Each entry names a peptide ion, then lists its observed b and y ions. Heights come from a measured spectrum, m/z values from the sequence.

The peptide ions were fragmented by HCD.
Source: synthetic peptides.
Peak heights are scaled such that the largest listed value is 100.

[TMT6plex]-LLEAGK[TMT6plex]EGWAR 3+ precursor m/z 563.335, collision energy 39
175.119 100 y1
246.156 11 y2
343.254 81 b1
432.235 7 y3
456.338 47 b2
488.282 2 y6 2+
489.257 71 y4
516.793 8 y7 2+
535.852 29 b6 2+
552.312 39 y8 2+
585.381 61 b3
600.374 36 b7 2+
616.833 20 y9 2+
618.299 13 y5
628.884 65 b8 2+
656.418 18 b4
673.375 46 y10 2+
713.440 13 b5
721.924 19 b9 2+
757.443 27 b10 2+
975.557 2 y6
1032.579 10 y7
1103.616 14 y8
1232.658 14 y9
1345.743 9 y10

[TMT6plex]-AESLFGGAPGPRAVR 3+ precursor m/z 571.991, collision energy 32
175.119 100 y1
301.207 15 b1
376.730 43 y7 2+
412.248 5 y8 2+
430.250 21 b2
469.270 16 y10 2+
517.282 19 b3
542.804 11 y11 2+
599.346 10 y12 2+
630.366 60 b4
642.862 37 y13 2+
685.375 8 b12 2+
707.383 34 y14 2+
720.893 19 b13 2+
752.453 20 y7
770.428 99 b14 2+
777.434 28 b5
834.456 13 b6
891.477 50 b7
962.514 52 b8

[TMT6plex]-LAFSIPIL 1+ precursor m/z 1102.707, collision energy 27
342.239 6 y3
343.254 5 b1
414.291 10 b2
455.323 2 y4
561.360 11 b3
648.392 41 b4
760.460 1 y7
761.476 100 b5
858.529 6 b6
971.613 12 b7

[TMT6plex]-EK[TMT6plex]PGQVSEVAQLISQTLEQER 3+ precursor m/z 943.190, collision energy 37
175.119 12 y1
304.162 3 y2
358.739 6 b2 2+
359.213 6 b1
432.220 10 y3
435.776 3 b4 2+
499.805 28 b5 2+
549.340 22 b6 2+
561.263 6 y4
592.856 23 b7 2+
657.377 100 b8 2+
674.347 7 y5
706.911 57 b9 2+
716.471 11 b2
742.430 53 b10 2+
775.394 12 y6
806.459 52 b11 2+
863.001 14 b12 2+
870.545 2 b4
903.453 8 y7
919.543 3 b13 2+
963.059 1 b14 2+
990.485 43 y8
998.604 5 b5
1097.672 3 b6
1103.569 30 y9
1184.704 2 b7
1216.653 17 y10
1313.747 5 b8
1344.712 10 y11
1412.815 3 b9
1415.749 13 y12
1483.852 3 b10
1514.817 4 y13
1611.911 1 b11
1643.860 1 y14
1730.892 3 y15

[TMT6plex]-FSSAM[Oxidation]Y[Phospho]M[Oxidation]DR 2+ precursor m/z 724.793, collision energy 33
175.119 100 y1
290.146 10 y2
377.239 39 b1
437.181 3 y3
464.271 22 b2
551.303 10 b3
622.340 20 b4
680.211 4 y4
769.375 12 b5
898.283 4 y6
1012.405 5 b6
1072.348 6 y8
1274.467 9 b8

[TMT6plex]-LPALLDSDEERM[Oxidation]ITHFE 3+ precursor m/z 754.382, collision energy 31
148.060 10 y1
295.129 76 y2
343.254 76 b1
432.188 52 y3
475.232 14 y7 2+
511.344 14 b3
533.235 14 y4
539.753 10 y8 2+
604.274 28 y9 2+
624.428 38 b4
705.304 28 y11 2+
734.896 14 b11 2+
737.512 14 b5
808.414 17 b12 2+
852.539 45 b6
864.956 41 b13 2+
915.479 100 b14 2+
959.946 28 y16 2+
984.009 62 b15 2+
1054.598 10 b8

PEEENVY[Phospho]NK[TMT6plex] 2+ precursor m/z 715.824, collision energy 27
227.103 30 b2
356.145 33 b3
376.276 24 y1
485.188 34 b4
490.319 29 y2
599.231 29 b5
602.776 12 y7 2+
698.299 41 b6
733.348 100 y3
832.417 29 y4
941.329 10 b7
946.460 36 y5
1075.502 13 y6

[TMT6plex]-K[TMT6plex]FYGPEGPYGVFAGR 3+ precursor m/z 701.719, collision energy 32
175.119 26 y1
232.140 7 y2
294.218 21 b1 2+
303.178 7 y3
367.752 36 b2 2+
433.730 11 y8 2+
449.284 76 b3 2+
450.246 18 y4
462.240 4 y9 2+
477.794 70 b4 2+
526.321 9 b5 2+
549.314 8 y5
575.288 15 y11 2+
587.428 13 b1
590.842 100 b6 2+
603.799 6 y12 2+
606.336 34 y6
619.353 85 b7 2+
667.879 7 b8 2+
685.330 2 y13 2+
734.497 10 b2
749.411 26 b9 2+
769.399 17 y7
777.922 83 b10 2+
827.456 58 b11 2+
866.452 37 y8
897.560 13 b3
900.990 17 b12 2+
923.473 72 y9
936.508 9 b13 2+
954.581 20 b4
965.019 14 b14 2+
1052.516 14 y10
1149.569 25 y11
1180.677 9 b6
1206.590 39 y12
1237.698 8 b7
1369.654 11 y13
1516.722 9 y14